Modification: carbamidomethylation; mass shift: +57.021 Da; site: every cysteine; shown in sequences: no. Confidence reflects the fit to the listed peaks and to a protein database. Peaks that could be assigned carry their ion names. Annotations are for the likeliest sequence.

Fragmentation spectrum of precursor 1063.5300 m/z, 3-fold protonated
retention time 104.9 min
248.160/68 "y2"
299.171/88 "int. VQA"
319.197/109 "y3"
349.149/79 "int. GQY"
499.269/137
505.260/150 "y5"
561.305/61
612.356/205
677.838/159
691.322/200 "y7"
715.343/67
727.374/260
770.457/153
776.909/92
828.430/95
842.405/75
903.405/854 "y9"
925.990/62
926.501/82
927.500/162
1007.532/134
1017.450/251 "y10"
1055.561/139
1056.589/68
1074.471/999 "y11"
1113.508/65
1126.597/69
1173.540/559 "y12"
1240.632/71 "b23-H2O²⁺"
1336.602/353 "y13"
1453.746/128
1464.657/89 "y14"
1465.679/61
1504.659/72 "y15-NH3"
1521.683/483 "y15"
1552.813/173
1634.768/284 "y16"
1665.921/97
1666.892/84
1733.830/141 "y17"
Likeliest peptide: VLKCISEVQANNVVLGQYVGNPDGEGEATK (90%)
Calculated monoisotopic mass: 3187.5819 Da; Explained intensity: 65%; Protein match: Glucose-6-phosphate 1-dehydrogenase (G6PD, P11413); Position in protein: 291-320; Protein's organism: Homo sapiens; Order not shown by the fragments: V1-V13, P22-D23, G24-E25, G26-E27, T29-K30

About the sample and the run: The specimen is from Homo sapiens. Method used for fragmentation: HCD.